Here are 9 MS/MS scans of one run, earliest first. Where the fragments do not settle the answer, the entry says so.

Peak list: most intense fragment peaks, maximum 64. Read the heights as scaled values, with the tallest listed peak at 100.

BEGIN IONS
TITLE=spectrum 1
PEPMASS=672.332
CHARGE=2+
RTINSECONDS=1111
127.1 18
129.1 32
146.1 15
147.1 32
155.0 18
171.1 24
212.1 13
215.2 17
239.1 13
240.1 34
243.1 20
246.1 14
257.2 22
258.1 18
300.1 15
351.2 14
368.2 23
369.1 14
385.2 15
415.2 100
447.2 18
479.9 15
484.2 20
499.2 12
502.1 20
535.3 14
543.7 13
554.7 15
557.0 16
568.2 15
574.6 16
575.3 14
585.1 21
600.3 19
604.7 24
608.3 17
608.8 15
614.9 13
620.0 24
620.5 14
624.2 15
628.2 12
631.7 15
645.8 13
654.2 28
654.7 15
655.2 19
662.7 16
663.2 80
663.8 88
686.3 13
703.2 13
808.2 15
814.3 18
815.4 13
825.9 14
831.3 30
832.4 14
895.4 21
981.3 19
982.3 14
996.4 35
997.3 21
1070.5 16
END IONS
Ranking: {"QQQQQQN[Deamidated]DVVK": "moderate, 70%", "QQQQQQ[Deamidated]NDVVK": "very weak, 25%"}
Identified fragments, assuming the first:
y(1)-18 129.1
y(1) 147.1
b(2)-18 239.1
b(2)-17 240.1
y(2) 246.1
b(2) 257.2
b(3)-17 368.2
b(3) 385.2
y(5) 575.3
y(10)(2+) 608.3
b(5)-17 624.2
parent-18(2+) 663.8
y(6) 703.2
y(7) 831.3
y(7) M+1 832.4
y(9)-17 or a(9) 1070.5

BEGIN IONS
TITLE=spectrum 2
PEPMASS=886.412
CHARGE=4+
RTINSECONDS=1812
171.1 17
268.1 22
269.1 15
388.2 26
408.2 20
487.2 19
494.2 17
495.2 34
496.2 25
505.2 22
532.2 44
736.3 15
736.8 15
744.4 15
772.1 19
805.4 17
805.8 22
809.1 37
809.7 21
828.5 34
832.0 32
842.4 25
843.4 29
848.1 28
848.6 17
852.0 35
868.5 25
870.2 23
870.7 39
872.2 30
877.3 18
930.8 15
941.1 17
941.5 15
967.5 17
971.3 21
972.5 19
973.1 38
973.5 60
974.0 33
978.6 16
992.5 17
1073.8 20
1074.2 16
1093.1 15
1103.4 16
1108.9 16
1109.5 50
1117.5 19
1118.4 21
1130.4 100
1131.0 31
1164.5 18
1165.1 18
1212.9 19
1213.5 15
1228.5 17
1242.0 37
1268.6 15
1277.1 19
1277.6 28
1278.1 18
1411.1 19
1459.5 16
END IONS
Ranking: {"GPP[Oxidation]GPM[Oxidation]GPPGLAGPP[Oxidation]GESGREGAPGAEGSP[Oxidation]GRDGSP[Oxidation]GAK": "very weak, 20%", "GP[Oxidation]P[Oxidation]GPMGPPGLAGPP[Oxidation]GESGREGAPGAEGSP[Oxidation]GRDGSP[Oxidation]GAK": "very weak, 15%", "GP[Oxidation]PGPMGPP[Oxidation]GLAGPP[Oxidation]GESGREGAPGAEGSP[Oxidation]GRDGSP[Oxidation]GAK": "very weak, 15%", "GP[Oxidation]PGPM[Oxidation]GPPGLAGPP[Oxidation]GESGREGAPGAEGSP[Oxidation]GRDGSP[Oxidation]GAK": "very weak, 10%"}
Identified fragments, assuming the first:
b(3) 268.1
y(4) 388.2
y(10)(2+) 487.2
y(6) 532.2
y(16)(2+) 736.3
y(26)(3+) 809.1
y(27)(3+) 828.5
y(9)-18 842.4
y(9)-17 843.4
y(28)(3+) 852.0
b(10) 877.3
y(31)(3+) 941.1
y(21)(2+) 971.3
y(10) 973.5
y(35)(3+) 1073.8
b(37)(3+) 1109.5
y(12) 1117.5
b(13) 1118.4
y(37)(3+) 1130.4
y(25)(2+) 1164.5
y(26)(2+) 1212.9
y(13)-18 1228.5
b(28)(2+) or y(27)(2+) 1242.0
y(31)(2+) 1411.1
y(32)(2+) 1459.5

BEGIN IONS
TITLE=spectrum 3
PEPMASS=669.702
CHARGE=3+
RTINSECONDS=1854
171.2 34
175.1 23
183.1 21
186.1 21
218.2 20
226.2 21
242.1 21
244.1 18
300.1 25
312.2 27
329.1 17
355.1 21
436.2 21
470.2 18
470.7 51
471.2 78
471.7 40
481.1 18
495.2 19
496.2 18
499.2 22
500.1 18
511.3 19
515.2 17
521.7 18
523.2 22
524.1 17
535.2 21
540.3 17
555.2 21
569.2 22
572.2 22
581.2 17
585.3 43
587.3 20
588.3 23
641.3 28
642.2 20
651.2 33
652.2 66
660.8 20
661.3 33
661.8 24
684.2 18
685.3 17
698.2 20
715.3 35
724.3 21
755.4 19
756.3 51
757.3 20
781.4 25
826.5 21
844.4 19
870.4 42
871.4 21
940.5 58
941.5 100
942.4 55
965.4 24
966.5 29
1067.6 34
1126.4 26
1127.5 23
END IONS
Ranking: {"LKEQGQ[Deamidated]APITPQQGQALAK": "weak, 50%", "LKEQ[Deamidated]GQAPITPQQGQALAK": "very weak, 35%", "LKEQGQAPITPQ[Deamidated]QGQALAK": "very weak, 10%"}
Identified fragments, assuming the first:
b(3)(2+) 186.1
y(2) 218.2
b(2) 242.1
y(9)(2+) 471.2
b(4) 499.2
y(10)(2+) 521.7
y(6) 587.3
y(13)(2+) 661.8
y(7) 715.3
y(15)(2+) 755.4
b(7) 756.3
b(7) M+1 757.3
y(9) 940.5
b(9) 966.5
b(10) 1067.6

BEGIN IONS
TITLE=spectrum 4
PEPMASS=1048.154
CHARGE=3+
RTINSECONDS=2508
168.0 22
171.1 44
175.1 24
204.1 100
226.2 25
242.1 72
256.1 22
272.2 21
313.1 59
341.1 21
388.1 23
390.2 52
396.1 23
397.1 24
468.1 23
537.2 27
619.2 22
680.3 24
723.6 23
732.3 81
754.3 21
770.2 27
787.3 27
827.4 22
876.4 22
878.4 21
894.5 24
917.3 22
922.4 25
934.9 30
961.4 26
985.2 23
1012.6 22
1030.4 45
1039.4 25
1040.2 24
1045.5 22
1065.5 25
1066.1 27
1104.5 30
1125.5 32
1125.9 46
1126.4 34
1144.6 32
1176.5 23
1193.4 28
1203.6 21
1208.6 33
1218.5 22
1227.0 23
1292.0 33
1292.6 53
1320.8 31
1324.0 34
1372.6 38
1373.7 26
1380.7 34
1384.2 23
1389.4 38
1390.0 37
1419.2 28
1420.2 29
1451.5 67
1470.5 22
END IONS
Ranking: {"LQAALDDEEAGGRPAM[Oxidation]EPGNGSLDLGGDSAGR": "very weak, 20%", "LQAALDDEEAGGRPAMEP[Oxidation]GNGSLDLGGDSAGR": "very weak, 5%"}
Identified fragments, assuming the first:
y(1) 175.1
b(2) 242.1
b(3) 313.1
y(4) 390.2
y(7) 619.2
y(8) 732.3
b(18)(2+) 934.9
y(11)-17 1030.4
b(10)-17 or b(21)-18(2+) 1039.4
y(12) 1104.5
y(25)(2+) 1208.6
y(13) 1218.5
y(27)(2+) 1324.0
y(15) 1372.6
y(15) M+1 1373.7
y(30)(2+) 1451.5

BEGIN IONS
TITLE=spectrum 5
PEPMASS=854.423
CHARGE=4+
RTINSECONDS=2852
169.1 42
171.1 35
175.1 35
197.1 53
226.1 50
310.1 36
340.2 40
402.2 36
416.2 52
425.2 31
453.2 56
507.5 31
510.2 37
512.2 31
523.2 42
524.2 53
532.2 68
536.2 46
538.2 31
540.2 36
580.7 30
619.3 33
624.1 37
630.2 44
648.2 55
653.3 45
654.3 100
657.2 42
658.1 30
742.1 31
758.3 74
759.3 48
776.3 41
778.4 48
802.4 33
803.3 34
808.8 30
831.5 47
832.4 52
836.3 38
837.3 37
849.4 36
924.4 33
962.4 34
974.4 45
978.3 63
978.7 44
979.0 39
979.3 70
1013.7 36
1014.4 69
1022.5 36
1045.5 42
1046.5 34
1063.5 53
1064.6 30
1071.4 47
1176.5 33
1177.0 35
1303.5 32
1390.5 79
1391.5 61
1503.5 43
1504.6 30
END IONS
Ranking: {"VSIHSLGHMTPVLSPQNLLSC[Propionamide]DTHQQQGC[Carbamidomethyl]R": "moderate, 75%"}
Identified fragments:
b(2)-18 169.1
y(1) 175.1
b(8)(2+) 416.2
b(5) 524.2
b(10)(2+) 532.2
b(6)-18 619.3
y(5)-18 or b(12)(2+) 630.2
y(5) 648.2
y(6)-18 758.3
y(6) 776.3
b(8) 831.5
b(9) 962.4
y(16)(2+) 978.3
y(8) 1014.4
b(10)-18 1045.5
b(10)-18 M+1 1046.5
b(10) 1063.5
b(10) M+1 1064.6
y(20)(2+) 1177.0
y(10) 1303.5
y(11) 1390.5
y(11) M+1 1391.5
y(12) 1503.5
y(12) M+1 1504.6

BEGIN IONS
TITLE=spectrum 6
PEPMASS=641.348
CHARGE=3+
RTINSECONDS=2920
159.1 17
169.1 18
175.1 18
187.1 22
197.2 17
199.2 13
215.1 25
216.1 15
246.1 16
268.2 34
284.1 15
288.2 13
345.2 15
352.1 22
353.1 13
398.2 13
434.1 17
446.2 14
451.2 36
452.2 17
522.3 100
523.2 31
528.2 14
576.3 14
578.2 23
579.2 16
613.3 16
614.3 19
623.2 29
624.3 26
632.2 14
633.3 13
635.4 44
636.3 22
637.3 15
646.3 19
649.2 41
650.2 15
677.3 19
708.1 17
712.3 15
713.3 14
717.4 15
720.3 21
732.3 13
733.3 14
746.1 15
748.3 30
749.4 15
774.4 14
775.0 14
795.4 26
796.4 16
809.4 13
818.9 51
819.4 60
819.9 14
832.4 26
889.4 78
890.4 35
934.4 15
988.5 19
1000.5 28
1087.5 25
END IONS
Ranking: {"VSVP[Oxidation]THPEAVGDASLTVVK": "weak, 45%", "VSVPTH[Oxidation]PEAVGDASLTVVK": "very weak, 20%", "VSVPTHP[Oxidation]EAVGDASLTVVK": "very weak, 10%"}
Identified fragments, assuming the first:
a(2) 159.1
b(2)-18 169.1
b(2) 187.1
y(2) 246.1
b(3)-18 268.2
y(3) 345.2
y(4) 446.2
parent-18(3+) 635.4
y(6) 646.3
y(14)(2+) 712.3
y(7) 717.4
y(16)(2+) 819.4
y(8) 832.4
y(9) 889.4
y(9) M+1 890.4
b(9) 934.4
y(10) 988.5

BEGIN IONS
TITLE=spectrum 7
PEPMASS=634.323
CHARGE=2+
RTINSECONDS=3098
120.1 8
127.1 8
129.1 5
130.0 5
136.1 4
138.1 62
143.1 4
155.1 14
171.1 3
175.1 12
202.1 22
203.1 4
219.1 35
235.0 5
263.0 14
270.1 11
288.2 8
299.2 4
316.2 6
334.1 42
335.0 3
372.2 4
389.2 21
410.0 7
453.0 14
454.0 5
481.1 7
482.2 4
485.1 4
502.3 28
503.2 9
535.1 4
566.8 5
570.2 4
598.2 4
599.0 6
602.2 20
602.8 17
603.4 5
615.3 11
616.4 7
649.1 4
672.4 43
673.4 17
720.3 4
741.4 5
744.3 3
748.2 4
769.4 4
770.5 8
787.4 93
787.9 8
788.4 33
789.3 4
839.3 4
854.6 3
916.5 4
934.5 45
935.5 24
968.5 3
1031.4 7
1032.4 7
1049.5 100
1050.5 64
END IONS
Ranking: {"AM[Oxidation]DFN[Deamidated]GILTIR": "strong, 90%"}
Identified fragments:
imm(F) 120.1
y(1) 175.1
b(2)-17 202.1
b(2) 219.1
y(2)-18 270.1
y(2) 288.2
b(3)-18 316.2
b(3) 334.1
y(3)-17 372.2
y(3) 389.2
a(4) 453.0
b(4) 481.1
y(4) 502.3
y(4) M+1 503.2
y(5) 615.3
y(6) 672.4
y(6) M+1 673.4
b(7)-18 748.2
y(7)-18 769.4
y(7)-17 770.5
y(7) 787.4
y(8)-18 916.5
y(8) 934.5
y(8) M+1 935.5
y(9) 1049.5
y(9) M+1 1050.5

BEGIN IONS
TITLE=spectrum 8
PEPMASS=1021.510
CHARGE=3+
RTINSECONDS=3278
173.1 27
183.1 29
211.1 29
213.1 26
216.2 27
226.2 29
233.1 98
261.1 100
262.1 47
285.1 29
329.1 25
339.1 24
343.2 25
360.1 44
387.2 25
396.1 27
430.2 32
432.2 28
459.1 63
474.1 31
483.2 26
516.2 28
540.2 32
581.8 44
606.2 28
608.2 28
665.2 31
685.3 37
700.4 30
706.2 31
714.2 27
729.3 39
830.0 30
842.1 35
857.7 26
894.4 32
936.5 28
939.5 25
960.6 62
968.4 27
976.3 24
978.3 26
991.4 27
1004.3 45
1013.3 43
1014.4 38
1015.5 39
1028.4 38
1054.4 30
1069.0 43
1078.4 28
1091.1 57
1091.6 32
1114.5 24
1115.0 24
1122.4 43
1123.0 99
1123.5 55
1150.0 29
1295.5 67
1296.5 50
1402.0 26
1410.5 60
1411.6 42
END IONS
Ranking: {"IFVGSSQ[Deamidated]VPIVFENTDLHSYVVM[Oxidation]NHGR": "very weak, 25%", "IFVGSSQVPIVFEN[Deamidated]TDLHSYVVM[Oxidation]NHGR": "very weak, 20%", "IFVGSSQVPIVFENTDLHSYVVM[Oxidation]NHGR with an M+1 precursor": "very weak, 20%"}
Identified fragments, assuming the first:
a(2) 233.1
b(2) 261.1
b(3) 360.1
y(4) 483.2
y(10)(2+) 608.2
y(6) 729.3
y(14)(2+) 830.0
y(15)(2+) 894.4
y(16)(2+) 968.4
y(8) 991.4
parent-18(3+) 1015.5
y(9) 1078.4
y(19)(2+) 1123.0
y(25)(2+) 1402.0

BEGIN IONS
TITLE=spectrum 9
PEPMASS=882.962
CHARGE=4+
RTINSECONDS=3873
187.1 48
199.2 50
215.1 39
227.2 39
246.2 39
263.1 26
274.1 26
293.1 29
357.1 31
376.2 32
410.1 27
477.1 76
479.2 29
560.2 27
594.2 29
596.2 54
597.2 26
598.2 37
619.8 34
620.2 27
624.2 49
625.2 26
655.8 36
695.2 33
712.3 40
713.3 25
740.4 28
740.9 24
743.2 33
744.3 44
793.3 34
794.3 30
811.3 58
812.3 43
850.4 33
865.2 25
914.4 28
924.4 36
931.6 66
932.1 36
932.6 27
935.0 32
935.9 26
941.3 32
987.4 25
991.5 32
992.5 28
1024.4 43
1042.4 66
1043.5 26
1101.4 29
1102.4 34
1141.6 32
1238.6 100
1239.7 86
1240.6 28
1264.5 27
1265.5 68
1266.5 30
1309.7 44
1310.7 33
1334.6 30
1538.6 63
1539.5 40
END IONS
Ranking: {"DVFDFIPGSDQLNVISC[Propionamide]QGLAPSQGRPGLSLVK": "moderate, 70%"}
Identified fragments:
a(2) 187.1
b(2) 215.1
y(2) 246.2
b(4) 477.1
b(5) 624.2
b(5) M+1 625.2
y(15)(2+) 740.4
y(27)(3+) 931.6
y(18)(2+) 935.0
y(19)(2+) 991.5
b(20)-18(2+) 1101.4
y(11) 1141.6
y(12) 1238.6
y(12) M+1 1239.7
y(13) 1309.7
y(13) M+1 1310.7
b(12) 1334.6

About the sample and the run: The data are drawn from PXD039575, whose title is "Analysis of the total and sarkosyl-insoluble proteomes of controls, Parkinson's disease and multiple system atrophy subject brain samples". This sample is of Homo sapiens origin. Digestion enzyme: trypsin. How were the spectra acquired? On Orbitrap Fusion Lumos, using HCD. Fragments were measured at unit resolution, so match them within 0.5 m/z.